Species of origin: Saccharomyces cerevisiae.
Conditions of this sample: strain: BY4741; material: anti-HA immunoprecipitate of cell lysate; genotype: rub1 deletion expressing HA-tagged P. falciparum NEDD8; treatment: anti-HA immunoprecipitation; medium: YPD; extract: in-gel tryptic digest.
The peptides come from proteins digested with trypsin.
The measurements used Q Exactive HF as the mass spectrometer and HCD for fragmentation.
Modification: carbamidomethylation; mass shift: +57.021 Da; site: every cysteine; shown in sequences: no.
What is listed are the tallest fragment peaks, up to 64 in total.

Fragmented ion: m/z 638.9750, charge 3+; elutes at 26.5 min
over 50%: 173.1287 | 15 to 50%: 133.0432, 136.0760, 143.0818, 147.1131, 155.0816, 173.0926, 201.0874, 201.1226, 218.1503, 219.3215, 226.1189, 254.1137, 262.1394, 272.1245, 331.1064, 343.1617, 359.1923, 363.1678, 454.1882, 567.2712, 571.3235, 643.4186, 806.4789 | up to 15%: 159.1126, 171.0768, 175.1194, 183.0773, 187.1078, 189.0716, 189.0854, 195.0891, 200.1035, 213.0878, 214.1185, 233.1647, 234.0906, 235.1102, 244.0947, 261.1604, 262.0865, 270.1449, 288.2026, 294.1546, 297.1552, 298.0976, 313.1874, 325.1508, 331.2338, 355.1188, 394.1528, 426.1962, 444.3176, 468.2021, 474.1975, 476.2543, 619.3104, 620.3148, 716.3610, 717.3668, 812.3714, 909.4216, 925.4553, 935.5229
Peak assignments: 133.0432 [imm C(cam)] | 147.1131 [y1+] | 173.1287 [a2+] | 201.1226 [b2+] | 262.1394 [y2+] | 294.1546 [int(HGV)] | 325.1508 [int(VNE-H2O)] | 343.1617 [int(VNE)] | 355.1188 [int(CHG)] | 359.1923 [y3+] | 454.1882 [int(CHGV)] | 468.2021 [int(ICHG)] | 812.3714 [y7+] | 925.4553 [y8+]
Matches:
- SLCTSVNEVICHGVPDK (prob. 90%)
Modified residues: only the fixed ones; Monoisotopic mass: 1913.8975 Da; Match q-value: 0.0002; Protein's organism: Saccharomyces cerevisiae; Observed mass: 1913.903 Da